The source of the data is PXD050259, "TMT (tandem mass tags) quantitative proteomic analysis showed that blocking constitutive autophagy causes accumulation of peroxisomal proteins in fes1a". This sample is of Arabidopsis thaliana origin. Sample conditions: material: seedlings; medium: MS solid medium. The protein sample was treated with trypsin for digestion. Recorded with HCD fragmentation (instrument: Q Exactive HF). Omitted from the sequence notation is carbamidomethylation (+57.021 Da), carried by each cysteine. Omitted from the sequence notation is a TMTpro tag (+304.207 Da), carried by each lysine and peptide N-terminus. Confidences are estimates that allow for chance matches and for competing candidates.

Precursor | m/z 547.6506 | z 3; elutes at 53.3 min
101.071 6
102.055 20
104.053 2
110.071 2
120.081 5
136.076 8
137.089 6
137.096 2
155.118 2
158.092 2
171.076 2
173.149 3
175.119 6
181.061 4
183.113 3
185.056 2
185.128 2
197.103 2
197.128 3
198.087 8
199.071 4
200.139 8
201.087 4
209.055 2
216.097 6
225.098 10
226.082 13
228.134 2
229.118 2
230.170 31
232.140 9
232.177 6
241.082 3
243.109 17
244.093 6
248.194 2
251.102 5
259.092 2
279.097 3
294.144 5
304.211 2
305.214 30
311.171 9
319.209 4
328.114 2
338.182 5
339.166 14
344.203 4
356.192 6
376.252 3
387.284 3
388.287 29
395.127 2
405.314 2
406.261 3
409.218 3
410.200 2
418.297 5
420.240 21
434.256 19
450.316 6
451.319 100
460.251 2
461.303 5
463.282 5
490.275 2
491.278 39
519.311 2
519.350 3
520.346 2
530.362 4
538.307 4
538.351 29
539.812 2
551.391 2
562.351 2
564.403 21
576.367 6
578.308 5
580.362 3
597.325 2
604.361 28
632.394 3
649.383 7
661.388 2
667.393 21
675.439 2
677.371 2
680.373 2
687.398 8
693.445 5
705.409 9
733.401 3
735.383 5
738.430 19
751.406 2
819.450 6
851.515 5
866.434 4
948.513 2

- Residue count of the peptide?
  It has 9 residues.

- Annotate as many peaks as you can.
  y1 451.32 | b2 491.28 | cleaved tag 305.21 | b3 604.36 | b1 420.24 | y2 564.40 | imm E 102.06 | b4 705.41 | b4-H2O 687.40 | a3 576.37 | b5 819.45 | y3 693.45 | a2 463.28 | y5-NH3++ 460.25 | y3-H2O 675.44

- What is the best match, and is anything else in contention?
  DALTNEELK 99%